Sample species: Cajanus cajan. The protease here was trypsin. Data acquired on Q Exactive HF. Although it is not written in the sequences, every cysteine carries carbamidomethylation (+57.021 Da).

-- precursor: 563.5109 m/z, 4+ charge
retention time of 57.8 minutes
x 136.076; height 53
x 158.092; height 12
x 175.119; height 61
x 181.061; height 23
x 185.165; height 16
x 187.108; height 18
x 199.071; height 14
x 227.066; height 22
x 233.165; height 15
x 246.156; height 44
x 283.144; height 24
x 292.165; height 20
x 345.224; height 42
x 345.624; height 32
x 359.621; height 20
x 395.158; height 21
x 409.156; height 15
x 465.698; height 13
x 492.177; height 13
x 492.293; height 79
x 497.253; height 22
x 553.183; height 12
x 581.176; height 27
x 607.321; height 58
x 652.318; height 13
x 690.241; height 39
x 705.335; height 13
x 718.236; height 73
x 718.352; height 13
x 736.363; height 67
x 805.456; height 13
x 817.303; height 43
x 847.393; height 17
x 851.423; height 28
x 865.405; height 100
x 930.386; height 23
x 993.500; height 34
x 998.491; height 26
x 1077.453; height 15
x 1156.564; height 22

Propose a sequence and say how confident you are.
EDGCHHVIFYKEEDFVAR
Certainty: high

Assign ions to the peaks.
  865.41 y7
  492.29 y4
  718.24 b6-H2O
  736.36 y6
  175.12 y1
  607.32 y5
  136.08 immonium Y
  246.16 y2
  817.30 b7-H2O
  345.22 y3
  993.50 y8
  581.18 b5-H2O
  930.39 b8-H2O
  497.25 y8++
  1156.56 y9
  227.07 b2-H2O
  292.17 int(YK)
  359.62 b6-H2O++
  847.39 y7-H2O
  1077.45 b9-H2O
  409.16 b7-H2O++
  718.35 y6-H2O
  492.18 int(GCHH)
  465.70 b8-H2O++
  652.32 y10++
  158.09 y1-NH3

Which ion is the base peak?
Assignment for m/z 865.405: y7, i.e. the last 7 residues (EEDFVAR), charge 1+.